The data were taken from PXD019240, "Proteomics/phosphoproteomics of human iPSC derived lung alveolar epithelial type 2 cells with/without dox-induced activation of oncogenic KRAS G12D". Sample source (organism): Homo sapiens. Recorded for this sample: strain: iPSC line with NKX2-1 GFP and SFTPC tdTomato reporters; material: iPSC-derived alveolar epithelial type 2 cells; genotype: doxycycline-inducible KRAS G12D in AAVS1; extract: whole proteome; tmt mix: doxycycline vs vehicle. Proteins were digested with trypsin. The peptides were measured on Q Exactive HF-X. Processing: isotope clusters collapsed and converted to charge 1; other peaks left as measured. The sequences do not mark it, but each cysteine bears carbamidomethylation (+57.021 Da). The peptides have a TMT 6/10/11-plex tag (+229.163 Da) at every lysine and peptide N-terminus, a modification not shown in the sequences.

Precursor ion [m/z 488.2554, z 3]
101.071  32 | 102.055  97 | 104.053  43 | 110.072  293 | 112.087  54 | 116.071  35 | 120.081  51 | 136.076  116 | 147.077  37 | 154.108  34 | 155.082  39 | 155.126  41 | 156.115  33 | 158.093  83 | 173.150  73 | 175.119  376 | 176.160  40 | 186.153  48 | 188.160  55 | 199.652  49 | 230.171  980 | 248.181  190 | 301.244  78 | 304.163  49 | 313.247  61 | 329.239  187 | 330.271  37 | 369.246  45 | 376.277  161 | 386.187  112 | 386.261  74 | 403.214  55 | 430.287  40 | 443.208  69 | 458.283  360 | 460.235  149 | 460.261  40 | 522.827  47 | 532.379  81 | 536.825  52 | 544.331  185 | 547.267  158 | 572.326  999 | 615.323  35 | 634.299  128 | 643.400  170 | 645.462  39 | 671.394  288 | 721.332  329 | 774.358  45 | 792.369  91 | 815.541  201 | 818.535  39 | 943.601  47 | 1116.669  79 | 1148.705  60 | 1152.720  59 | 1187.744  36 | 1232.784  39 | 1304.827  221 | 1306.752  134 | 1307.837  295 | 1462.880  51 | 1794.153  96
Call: VENVASSSGPMR, probability 99%
Modified residues: only the fixed ones | Chemical formula: C57[13C]4H104N17[15N]O21S | Intensity explained: 61% | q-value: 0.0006 | Order not shown by the fragments: P10-M11
Labelled peaks: Imm-E (102.06); Imm-M (104.05); Imm-R-NH3 (112.09); int. GP (155.08); y1-NH3 (158.09); y1 (175.12); intact tag (230.17); a1 (301.24); b1 (329.24); y3-NH3 (386.19); y3 (403.21); a2 (430.29); y4-NH3 (443.21); b2 (458.28); y4 (460.24); a3 (544.33); y5 (547.27); b3 (572.33); y6 (634.30); a4 (643.40); b4 (671.39); y7 (721.33); y8-H2O (774.36); y8 (792.37)